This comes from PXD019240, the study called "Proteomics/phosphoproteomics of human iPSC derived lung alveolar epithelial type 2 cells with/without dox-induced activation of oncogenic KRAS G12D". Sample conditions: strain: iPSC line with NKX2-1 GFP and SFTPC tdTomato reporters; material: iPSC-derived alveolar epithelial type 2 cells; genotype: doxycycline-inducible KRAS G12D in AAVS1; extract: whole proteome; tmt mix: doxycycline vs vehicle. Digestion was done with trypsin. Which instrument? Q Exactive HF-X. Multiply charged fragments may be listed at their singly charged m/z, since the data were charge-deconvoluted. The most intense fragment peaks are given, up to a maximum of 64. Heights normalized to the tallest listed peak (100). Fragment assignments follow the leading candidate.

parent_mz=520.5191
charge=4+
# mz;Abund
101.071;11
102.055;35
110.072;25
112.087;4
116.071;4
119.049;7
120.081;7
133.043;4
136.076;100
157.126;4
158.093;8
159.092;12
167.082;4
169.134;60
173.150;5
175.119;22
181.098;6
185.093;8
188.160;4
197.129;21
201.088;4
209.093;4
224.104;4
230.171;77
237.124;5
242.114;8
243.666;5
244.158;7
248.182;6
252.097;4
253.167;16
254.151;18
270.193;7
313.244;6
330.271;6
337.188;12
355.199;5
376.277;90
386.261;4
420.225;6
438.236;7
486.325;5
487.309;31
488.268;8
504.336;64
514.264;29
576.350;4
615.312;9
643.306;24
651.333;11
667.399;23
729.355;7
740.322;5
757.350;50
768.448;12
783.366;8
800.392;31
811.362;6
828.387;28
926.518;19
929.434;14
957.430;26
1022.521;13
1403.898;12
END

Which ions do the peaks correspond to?
376.28 [y1], 504.34 [y2], 667.40 [y3], 768.45 [y4], 926.52 [y6], 270.19 [b2], 514.26 [b4], 643.31 [b5], 757.35 [b6], 828.39 [b7], 957.43 [b8], 486.33 [y2-H2O], 487.31 [y2-NH3], 244.16 [y2-NH3 2+], 253.17 [b2-NH3], 740.32 [b6-NH3], 811.36 [b7-NH3], 615.31 [a5], 729.36 [a6], 800.39 [a7], 929.43 [a8], 169.13 [internal-PV-CO], 197.13 [internal-PV], 201.09 [internal-AE], 254.15 [internal-PVG], 355.20 [internal-PVGT], 101.07 [imm. Q], 102.06 [imm. E], 112.09 [imm. R-NH3], 136.08 [imm. Y], 230.17 [whole tag]

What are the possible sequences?
LREDENAEPVGTTYQK[TMT6plex]
Confidence in the match: 99%
Could also be: none

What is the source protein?
Drebrin (DBN1, Q16643), residues 150 to 165.